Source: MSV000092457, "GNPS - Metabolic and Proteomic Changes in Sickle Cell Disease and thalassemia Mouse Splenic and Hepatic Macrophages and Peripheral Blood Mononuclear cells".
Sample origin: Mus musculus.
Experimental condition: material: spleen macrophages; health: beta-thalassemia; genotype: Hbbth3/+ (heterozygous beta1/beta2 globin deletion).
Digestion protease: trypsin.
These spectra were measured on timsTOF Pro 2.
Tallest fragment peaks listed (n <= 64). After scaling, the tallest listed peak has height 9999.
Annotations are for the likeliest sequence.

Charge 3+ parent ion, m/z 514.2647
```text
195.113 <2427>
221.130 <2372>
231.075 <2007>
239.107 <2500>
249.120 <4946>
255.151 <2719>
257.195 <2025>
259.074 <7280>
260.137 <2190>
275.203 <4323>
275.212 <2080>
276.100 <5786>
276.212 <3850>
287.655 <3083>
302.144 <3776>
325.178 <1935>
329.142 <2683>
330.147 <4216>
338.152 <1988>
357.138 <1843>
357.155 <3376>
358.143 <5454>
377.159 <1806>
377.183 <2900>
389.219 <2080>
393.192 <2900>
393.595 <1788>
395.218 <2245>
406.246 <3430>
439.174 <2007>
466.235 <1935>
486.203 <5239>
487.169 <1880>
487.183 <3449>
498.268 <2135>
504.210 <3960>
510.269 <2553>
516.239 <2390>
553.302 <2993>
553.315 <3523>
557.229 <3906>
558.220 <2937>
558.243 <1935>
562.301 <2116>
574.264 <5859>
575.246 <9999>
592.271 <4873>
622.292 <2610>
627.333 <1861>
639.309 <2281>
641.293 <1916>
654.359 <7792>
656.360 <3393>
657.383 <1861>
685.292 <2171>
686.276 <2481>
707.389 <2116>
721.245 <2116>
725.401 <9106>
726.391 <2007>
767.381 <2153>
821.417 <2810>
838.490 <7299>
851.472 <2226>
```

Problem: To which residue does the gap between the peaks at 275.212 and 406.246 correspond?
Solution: The gap amounts to 131.034; the matching residue is methionine (M) at residue mass 131.040.

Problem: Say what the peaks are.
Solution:
y3-NH3++: 195.11
y2-H2O: 257.20
b2-NH3: 259.07
y2: 275.21
b2: 276.10
internal EAQ: 329.14
b3-H2O: 357.16
b3-NH3: 358.14
y3-NH3: 389.22
y3: 406.25
b4-H2O: 486.20
b4-NH3: 487.18
b4: 504.21
y4: 553.32
b5-H2O: 557.23
b5-NH3: 558.22
b5: 575.25
b6-CH4SO: 639.31
y5: 654.36
b6-H2O: 685.29
b6-NH3: 686.28
y6-H2O: 707.39
y6: 725.40
y7: 838.49

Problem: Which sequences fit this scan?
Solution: QM(ox)VEAQLATFMKK (prob. 99%)

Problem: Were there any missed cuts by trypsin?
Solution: Yes, 1: after K12.

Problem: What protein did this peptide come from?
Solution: Protein S100-A9 (S100a9, P31725), residues 40 to 52.

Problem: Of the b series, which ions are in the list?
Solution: b2, b4 and b5.

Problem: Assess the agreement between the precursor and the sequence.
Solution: Calc. m/z 514.2669, error -4.3 ppm.